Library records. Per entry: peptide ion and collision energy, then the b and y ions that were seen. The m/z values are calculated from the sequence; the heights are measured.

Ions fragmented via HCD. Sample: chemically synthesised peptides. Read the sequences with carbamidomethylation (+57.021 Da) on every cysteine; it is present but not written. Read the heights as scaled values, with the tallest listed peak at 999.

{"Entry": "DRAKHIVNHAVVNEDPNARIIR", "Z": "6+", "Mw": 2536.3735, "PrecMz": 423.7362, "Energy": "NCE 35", "peaks": [[175.119, 150, "y1"], [280.512, 120, "y7+++"], [288.203, 30, "y2"], [304.667, 20, "b5++"], [314.716, 70, "y5++"], [357.865, 160, "b9+++"], [361.209, 30, "b6++"], [371.738, 160, "y6++"], [381.544, 230, "b10+++"], [401.287, 30, "y3"], [414.567, 110, "b11+++"], [420.264, 999, "y7++"], [447.590, 20, "b12+++"], [467.764, 20, "b8++"], [471.267, 30, "b4"], [477.778, 30, "y8++"], [485.604, 40, "b13+++"], [536.294, 160, "b9++"], [571.812, 170, "b10++"], [621.347, 90, "b11++"], [670.881, 30, "b12++"], [727.902, 20, "b13++"]]}

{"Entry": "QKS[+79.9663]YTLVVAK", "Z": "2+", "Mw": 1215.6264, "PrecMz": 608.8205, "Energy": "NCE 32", "peaks": [[147.113, 709, "y1"], [218.150, 999, "y2"], [317.218, 659, "y3"], [416.287, 270, "y4"], [529.371, 150, "y5"], [544.791, 60, "y9++"], [630.419, 260, "y6"], [793.482, 320, "y7"], [900.423, 70, "b7"], [960.480, 160, "y8"], [1070.528, 70, "b9"]]}

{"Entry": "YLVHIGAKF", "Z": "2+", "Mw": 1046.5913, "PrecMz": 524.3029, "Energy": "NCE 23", "peaks": [[166.086, 999, "y1"], [277.155, 549, "b2"], [294.181, 60, "y2"], [336.695, 60, "y6++"], [376.223, 120, "b3"], [386.229, 400, "y7++"], [422.240, 190, "y4"], [441.763, 460, "b8++"], [442.771, 130, "y8++"], [513.282, 190, "b4"], [535.324, 190, "y5"], [626.366, 220, "b5"], [672.383, 470, "y6"], [683.388, 50, "b6"], [754.425, 270, "b7"], [771.451, 649, "y7"], [884.535, 60, "y8"]]}

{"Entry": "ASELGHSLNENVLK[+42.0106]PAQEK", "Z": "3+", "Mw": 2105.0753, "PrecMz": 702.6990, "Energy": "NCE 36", "peaks": [[147.113, 120, "y1"], [159.076, 30, "b2"], [276.155, 30, "y2"], [288.119, 30, "b3"], [371.708, 20, "y6++"], [398.203, 20, "b8++"], [404.214, 90, "y3"], [475.251, 100, "y4"], [519.746, 20, "b10++"], [572.304, 999, "y5"], [595.283, 90, "b6"], [626.302, 20, "b12++"], [682.315, 70, "b7"], [742.409, 280, "y6"], [795.400, 30, "b8"], [855.493, 190, "y7"], [909.442, 110, "b9"], [954.562, 30, "y8"], [1038.485, 130, "b10"], [1152.528, 170, "b11"], [1251.596, 50, "b12"], [1364.680, 60, "b13"]]}